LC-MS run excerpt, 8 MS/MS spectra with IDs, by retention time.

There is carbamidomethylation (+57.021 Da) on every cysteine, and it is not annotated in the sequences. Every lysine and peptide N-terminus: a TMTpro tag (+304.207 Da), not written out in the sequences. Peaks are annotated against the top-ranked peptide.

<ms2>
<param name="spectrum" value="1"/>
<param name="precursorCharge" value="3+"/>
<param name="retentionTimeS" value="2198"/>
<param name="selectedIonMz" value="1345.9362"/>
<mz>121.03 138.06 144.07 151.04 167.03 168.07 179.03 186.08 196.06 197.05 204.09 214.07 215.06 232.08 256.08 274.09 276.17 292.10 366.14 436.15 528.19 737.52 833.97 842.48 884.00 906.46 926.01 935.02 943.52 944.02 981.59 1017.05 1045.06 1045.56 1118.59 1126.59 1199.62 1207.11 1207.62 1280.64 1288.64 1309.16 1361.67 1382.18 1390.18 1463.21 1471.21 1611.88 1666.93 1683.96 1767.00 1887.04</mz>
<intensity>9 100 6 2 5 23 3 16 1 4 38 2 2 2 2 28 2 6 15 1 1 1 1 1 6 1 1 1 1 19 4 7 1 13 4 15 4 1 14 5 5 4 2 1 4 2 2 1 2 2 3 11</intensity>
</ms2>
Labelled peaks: 276.17 y2, 737.52 b1, 981.59 b3, 138.06 HexNAc fragment, 144.07 HexNAc fragment, 168.07 HexNAc-2H2O, 186.08 HexNAc-H2O, 204.09 HexNAc, 274.09 NeuAc-H2O, 292.10 NeuAc, 366.14 HexHexNAc, 528.19 Hex2HexNAc, 842.48 Y0^2, 944.02 Y1^2, 1017.05 Y1+Fuc^2, 1045.56 Y2^2, 1118.59 Y2+Fuc^2, 1126.59 Y3^2, 1207.62 Y4^2, 1288.64 Y5^2, 1683.96 Y0, 1887.04 Y1
Best hit: KEDALN(+2350.83)ETR at M+1
Probability: 0.90
Explained intensity: 81%

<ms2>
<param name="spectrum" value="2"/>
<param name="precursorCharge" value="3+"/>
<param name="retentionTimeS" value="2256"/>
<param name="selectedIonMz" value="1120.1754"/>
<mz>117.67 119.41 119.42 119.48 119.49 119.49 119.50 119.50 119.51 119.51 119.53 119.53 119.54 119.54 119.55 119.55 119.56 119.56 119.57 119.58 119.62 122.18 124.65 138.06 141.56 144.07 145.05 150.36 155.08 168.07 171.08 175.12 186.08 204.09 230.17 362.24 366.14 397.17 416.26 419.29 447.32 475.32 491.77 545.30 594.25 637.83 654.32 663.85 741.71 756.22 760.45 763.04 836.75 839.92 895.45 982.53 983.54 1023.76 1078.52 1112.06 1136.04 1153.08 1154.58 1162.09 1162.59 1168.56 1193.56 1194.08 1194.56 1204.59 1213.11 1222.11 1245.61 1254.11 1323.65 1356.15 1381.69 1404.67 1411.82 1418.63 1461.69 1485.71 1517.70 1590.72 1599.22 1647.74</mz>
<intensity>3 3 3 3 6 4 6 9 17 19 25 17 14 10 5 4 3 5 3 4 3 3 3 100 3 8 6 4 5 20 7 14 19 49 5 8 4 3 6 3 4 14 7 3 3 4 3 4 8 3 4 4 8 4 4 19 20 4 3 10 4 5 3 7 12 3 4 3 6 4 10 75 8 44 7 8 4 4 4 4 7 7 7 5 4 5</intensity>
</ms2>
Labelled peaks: 175.12 y1, 416.26 y3, 545.30 y4, 1162.59 y10, 982.53 b6, 491.77 b6^2, 663.85 b9^2, 138.06 HexNAc fragment, 144.07 HexNAc fragment, 168.07 HexNAc-2H2O, 186.08 HexNAc-H2O, 204.09 HexNAc, 366.14 HexHexNAc, 1254.11 Y1^2, 1517.70 Y4^2, 983.54 b6 M+1
Best hit: RGTFTDCALAN(+1054.37)M(+15.99)TEQIR
Probability: 0.90
Precursor error: +0.6 ppm
Explained intensity: 41%

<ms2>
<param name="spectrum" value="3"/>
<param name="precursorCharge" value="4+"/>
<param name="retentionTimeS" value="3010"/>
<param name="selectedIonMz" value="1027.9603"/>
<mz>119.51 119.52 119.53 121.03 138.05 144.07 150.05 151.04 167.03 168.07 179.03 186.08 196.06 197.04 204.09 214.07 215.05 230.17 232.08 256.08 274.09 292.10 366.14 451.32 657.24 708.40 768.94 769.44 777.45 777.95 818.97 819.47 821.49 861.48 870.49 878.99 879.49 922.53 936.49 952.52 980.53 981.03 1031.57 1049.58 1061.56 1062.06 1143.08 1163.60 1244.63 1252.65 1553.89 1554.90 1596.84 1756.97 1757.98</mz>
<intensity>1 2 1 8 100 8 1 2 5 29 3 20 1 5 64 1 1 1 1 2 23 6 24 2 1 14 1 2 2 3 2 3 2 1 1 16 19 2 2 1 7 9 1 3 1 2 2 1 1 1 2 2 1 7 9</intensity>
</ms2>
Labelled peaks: 451.32 y1, 708.40 y3, 821.49 y4, 922.53 y5, 138.05 HexNAc fragment, 144.07 HexNAc fragment, 168.07 HexNAc-2H2O, 186.08 HexNAc-H2O, 204.09 HexNAc, 274.09 NeuAc-H2O, 292.10 NeuAc, 366.14 HexHexNAc, 657.24 HexHexNAcNeuAc, 777.45 Y0^2, 878.99 Y1^2, 980.53 Y2^2, 1061.56 Y3^2, 1553.89 Y0, 1756.97 Y1, 777.95 Y0^2 M+1, 879.49 Y1^2 M+1, 981.03 Y2^2 M+1, 1062.06 Y3^2 M+1, 1554.90 Y0 M+1, 1757.98 Y1 M+1
Best hit: GGNVTLPCK carrying about 2555 Da of N-glycan of unsettled composition
Probability: 0.90

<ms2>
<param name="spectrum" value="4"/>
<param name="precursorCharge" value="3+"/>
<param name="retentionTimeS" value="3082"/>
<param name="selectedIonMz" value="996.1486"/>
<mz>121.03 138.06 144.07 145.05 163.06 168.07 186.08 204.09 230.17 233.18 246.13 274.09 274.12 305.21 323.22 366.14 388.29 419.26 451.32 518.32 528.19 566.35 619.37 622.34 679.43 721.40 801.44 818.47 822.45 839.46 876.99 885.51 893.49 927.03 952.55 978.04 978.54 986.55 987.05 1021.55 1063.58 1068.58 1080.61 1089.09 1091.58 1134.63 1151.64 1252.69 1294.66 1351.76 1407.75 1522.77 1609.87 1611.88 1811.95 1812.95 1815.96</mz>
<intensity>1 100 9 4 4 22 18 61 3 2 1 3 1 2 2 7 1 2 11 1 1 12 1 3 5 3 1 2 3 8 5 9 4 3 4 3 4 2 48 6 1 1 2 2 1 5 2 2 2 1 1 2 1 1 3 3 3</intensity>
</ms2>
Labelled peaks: 451.32 y1, 566.35 y2, 679.43 y3, 839.46 y4, 952.55 y5, 1080.61 y6, 1151.64 y7, 1252.69 y8, 1351.76 y9, 419.26 b1, 518.32 b2, 619.37 b3, 818.47 b5, 1091.58 b7, 1063.58 y6-17, 801.44 b5-17, 138.06 HexNAc fragment, 144.07 HexNAc fragment, 168.07 HexNAc-2H2O, 186.08 HexNAc-H2O, 204.09 HexNAc, 366.14 HexHexNAc, 528.19 Hex2HexNAc, 885.51 Y0^2, 987.05 Y1^2, 246.13 int IC-28, 274.12 int IC, 305.21 intact tag
Best hit: N(+1216.42)VTAQICIDK
Probability: 0.90
Precursor error: +0.3 ppm
Explained intensity: 81%

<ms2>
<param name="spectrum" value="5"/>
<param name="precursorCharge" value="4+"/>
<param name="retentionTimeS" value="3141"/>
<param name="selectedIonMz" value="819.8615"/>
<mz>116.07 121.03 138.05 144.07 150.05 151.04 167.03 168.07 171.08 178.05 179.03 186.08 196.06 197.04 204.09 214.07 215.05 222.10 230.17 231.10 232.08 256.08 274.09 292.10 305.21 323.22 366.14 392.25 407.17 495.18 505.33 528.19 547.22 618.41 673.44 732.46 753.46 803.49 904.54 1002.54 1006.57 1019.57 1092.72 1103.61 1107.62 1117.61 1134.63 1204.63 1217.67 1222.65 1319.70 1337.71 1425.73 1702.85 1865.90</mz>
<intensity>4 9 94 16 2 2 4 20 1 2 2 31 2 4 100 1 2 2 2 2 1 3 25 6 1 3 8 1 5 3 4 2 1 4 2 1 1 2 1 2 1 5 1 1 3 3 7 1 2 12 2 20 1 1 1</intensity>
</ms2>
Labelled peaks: 116.07 y1, 231.10 y2, 392.25 b1, 505.33 b2, 618.41 b3, 732.46 b4, 803.49 b5, 904.54 b6, 1019.57 b7, 1002.54 b7-17, 138.05 HexNAc fragment, 144.07 HexNAc fragment, 168.07 HexNAc-2H2O, 186.08 HexNAc-H2O, 204.09 HexNAc, 274.09 NeuAc-H2O, 292.10 NeuAc, 366.14 HexHexNAc, 528.19 Hex2HexNAc, 1134.63 Y0, 1337.71 Y1, 1702.85 Y3, 305.21 intact tag
Best hit: SIINATDP carrying about 2142 Da of N-glycan of unsettled composition
Probability: 0.90

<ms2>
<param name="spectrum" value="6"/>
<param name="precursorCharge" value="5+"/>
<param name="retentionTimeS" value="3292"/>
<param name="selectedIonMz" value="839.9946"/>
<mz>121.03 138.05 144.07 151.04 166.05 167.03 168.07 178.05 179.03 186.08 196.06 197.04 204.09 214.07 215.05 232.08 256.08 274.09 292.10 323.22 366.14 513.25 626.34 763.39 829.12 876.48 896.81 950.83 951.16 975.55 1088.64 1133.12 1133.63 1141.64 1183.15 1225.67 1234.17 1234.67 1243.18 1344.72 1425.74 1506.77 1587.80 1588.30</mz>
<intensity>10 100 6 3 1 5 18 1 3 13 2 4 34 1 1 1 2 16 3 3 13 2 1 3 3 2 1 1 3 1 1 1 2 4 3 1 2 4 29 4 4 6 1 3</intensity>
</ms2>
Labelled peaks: 513.25 y4, 626.34 y5, 763.39 y6, 876.48 y7, 975.55 y8, 1088.64 y9, 138.05 HexNAc fragment, 144.07 HexNAc fragment, 168.07 HexNAc-2H2O, 186.08 HexNAc-H2O, 204.09 HexNAc, 274.09 NeuAc-H2O, 292.10 NeuAc, 366.14 HexHexNAc, 829.12 Y1^3, 896.81 Y2^3, 950.83 Y3^3, 1141.64 Y0^2, 1243.18 Y1^2, 1344.72 Y2^2, 1425.74 Y3^2, 1506.77 Y4^2, 1587.80 Y5^2, 951.16 Y3^3 M+1, 1588.30 Y5^2 M+1
Best hit: NSFN(+1913.68)ISNLLVLHLSHNR
Probability: 0.90
Precursor error: -0.5 ppm
Explained intensity: 84%

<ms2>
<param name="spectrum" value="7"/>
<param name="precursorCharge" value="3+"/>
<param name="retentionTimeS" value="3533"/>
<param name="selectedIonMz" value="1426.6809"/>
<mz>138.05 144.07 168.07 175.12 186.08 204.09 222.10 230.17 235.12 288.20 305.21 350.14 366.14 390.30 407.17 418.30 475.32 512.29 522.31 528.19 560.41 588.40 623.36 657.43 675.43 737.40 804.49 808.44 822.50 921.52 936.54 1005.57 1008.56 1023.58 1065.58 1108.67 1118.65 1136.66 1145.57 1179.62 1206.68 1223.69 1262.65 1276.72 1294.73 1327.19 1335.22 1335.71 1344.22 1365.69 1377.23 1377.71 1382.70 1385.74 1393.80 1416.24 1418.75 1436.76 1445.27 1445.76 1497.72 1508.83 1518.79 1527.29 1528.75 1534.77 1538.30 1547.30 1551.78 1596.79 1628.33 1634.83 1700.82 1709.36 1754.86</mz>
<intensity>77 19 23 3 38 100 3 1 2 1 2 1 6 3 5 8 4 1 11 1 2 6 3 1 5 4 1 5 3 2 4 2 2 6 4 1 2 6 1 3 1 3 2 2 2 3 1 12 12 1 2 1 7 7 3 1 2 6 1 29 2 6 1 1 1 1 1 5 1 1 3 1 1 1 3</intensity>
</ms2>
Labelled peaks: 175.12 y1, 288.20 y2, 522.31 y4, 623.36 y5, 737.40 y6, 808.44 y7, 921.52 y8, 1008.56 y9, 1065.58 y10, 1179.62 y11, 1551.78 y15, 418.30 b1, 475.32 b2, 588.40 b3, 675.43 b4, 822.50 b5, 936.54 b6, 1023.58 b7, 1136.66 b8, 1223.69 b9, 1294.73 b10, 1393.80 b11, 1508.83 b12, 1534.77 y15-17, 657.43 b4-18, 804.49 b5-18, 1005.57 b7-18, 1118.65 b8-18, 1276.72 b10-18, 390.30 a1, 560.41 a3, 1108.67 a8, 138.05 HexNAc fragment, 144.07 HexNAc fragment, 168.07 HexNAc-2H2O, 186.08 HexNAc-H2O, 204.09 HexNAc, 366.14 HexHexNAc, 528.19 Hex2HexNAc, 1344.22 Y0^2, 1445.76 Y1^2, 1518.79 Y1+Fuc^2, 1547.30 Y2^2, 1628.33 Y3^2, 1709.36 Y4^2, 235.12 int PH, 305.21 intact tag
Best hit: LGLSFNSISAVDNGSLANTPHLR plus an N-glycan near 1591 Da; its composition is open
Probability: 0.90

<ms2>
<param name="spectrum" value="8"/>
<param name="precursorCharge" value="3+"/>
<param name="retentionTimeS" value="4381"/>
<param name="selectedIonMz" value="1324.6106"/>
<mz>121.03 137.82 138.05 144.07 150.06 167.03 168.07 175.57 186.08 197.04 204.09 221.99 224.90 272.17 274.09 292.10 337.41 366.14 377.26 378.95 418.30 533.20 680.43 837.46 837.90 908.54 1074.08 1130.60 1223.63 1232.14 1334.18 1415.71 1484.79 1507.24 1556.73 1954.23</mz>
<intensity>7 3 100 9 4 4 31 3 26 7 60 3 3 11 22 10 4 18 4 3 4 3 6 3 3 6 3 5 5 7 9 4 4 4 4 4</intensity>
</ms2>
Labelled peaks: 272.17 y2, 837.46 y7, 418.30 b1, 680.43 b3, 908.54 b5, 138.05 HexNAc fragment, 144.07 HexNAc fragment, 168.07 HexNAc-2H2O, 186.08 HexNAc-H2O, 204.09 HexNAc, 274.09 NeuAc-H2O, 292.10 NeuAc, 366.14 HexHexNAc, 1130.60 Y0^2, 1232.14 Y1^2
Best hit: IYVLDGTQN(+1710.60)DTAFVFPR at M+1
Probability: 0.90
Explained intensity: 78%

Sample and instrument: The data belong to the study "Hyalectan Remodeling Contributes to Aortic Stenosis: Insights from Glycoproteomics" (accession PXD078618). Sample origin: Homo sapiens. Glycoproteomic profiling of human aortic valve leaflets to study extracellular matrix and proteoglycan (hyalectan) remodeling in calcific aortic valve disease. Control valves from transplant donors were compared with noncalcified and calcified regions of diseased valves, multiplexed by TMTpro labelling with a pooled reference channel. Experimental condition: material: aortic valve leaflet; extract: guanidine HCl extract, glycopeptide enriched (HILIC-Z); multiplexed groups: control valve, noncalcified and calcified regions of diseased valve, pooled reference. Enzyme used for proteolysis: trypsin. Instrument = Orbitrap Ascend; fragmentation = HCD.